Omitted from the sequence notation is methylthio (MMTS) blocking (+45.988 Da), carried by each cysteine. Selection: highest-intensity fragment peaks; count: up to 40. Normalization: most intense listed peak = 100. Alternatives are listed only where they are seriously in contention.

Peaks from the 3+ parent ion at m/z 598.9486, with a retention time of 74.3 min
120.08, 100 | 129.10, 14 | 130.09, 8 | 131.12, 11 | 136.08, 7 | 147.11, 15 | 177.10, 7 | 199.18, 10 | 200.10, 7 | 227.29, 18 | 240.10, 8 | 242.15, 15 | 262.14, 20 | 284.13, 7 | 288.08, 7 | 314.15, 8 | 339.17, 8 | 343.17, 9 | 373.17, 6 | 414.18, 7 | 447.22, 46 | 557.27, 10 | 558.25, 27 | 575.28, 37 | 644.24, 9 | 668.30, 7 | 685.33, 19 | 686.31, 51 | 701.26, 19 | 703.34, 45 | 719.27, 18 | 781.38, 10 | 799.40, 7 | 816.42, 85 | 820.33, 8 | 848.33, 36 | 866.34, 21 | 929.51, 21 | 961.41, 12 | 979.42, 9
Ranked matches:
1) QATMN[+0.9840]DGFILQQGQDK (strong)
Mods: deamidation on N5 | Molecular formula: C75H119N21O28S | Theoretical neutral mass: 1793.8254 Da | Error: -0.8 ppm | Share of listed intensity explained: 88% | Observed mass: 1793.824 Da | Residues the ladder does not order: Q1-A2, T3-G7, G13-Q14
Interpreted peaks: {"imm F": 120.08, "y1-18": 129.10, "y1-17": 130.09, "y1": 147.11, "b2": 200.10, "internal-LQ": 242.15, "y2": 262.14, "b3-17": 284.13, "internal-N[+0.9840]DG": 288.08, "internal-QQG": 314.15, "y6-18(2+)": 343.17, "y3-17": 373.17, "b4-18": 414.18, "y4": 447.22, "y5-18": 557.27, "y5-17": 558.25, "y5": 575.28, "b6-18": 644.24, "y6-18": 685.33, "y6-17": 686.31, "b7-18": 701.26, "y6": 703.34, "b7": 719.27, "y7-17": 799.40, "y7": 816.42, "b8-18": 848.33, "b8": 866.34, "y8": 929.51, "b9-18": 961.41, "b9": 979.42}

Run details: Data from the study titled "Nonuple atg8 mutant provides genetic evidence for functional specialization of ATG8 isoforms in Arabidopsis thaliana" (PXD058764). Material from Arabidopsis thaliana was analysed. Recorded for this sample: strain: Col-0; material: seedlings, 7-day-old; extract: streptavidin pull-down of biotinylated proteins, on-bead trypsin digest. Protease: trypsin. Peptides were fragmented with HCD and the spectra were recorded on Orbitrap Exploris 480.